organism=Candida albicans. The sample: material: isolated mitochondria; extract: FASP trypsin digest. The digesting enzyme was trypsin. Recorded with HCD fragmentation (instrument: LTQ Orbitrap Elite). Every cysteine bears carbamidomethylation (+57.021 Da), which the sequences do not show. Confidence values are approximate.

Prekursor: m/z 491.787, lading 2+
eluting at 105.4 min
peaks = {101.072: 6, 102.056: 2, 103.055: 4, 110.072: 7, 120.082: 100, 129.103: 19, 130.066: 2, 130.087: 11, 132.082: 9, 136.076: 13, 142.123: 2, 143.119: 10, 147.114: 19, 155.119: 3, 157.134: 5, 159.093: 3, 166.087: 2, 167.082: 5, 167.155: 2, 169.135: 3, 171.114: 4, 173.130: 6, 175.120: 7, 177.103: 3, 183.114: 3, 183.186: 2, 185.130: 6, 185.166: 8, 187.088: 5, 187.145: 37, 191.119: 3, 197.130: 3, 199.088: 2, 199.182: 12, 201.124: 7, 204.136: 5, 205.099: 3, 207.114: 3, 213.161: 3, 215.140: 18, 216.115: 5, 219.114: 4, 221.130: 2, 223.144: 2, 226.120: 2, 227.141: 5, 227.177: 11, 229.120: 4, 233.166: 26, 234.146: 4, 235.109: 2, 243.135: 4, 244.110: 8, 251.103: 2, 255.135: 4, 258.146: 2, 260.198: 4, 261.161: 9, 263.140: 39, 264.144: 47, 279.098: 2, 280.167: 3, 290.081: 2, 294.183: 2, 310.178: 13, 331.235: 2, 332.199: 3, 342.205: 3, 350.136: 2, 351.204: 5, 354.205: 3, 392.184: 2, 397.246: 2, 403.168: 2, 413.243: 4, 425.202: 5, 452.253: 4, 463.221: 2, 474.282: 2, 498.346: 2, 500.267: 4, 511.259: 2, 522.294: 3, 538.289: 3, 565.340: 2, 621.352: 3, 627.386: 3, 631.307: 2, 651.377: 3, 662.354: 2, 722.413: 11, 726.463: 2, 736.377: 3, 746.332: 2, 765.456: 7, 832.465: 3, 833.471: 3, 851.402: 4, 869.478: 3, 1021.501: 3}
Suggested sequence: LFALIDYK
Estimated probability: 99%
Monoisotopic mass: 981.5535 Da; Matched intensity: 36%; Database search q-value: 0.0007; Neutral mass: 981.559 Da
Peak assignments: y1 147.114; y2 310.178; y3 425.202; y4 538.289; y5 651.377; y6 722.413; y7 869.478; b2 261.161; b3 332.199; y1-H2O 129.103; y1-NH3 130.087; a2 233.166; LID internal 342.205; IDY internal 392.184; ALID internal 413.243; imm. F 120.082; imm. Y 136.076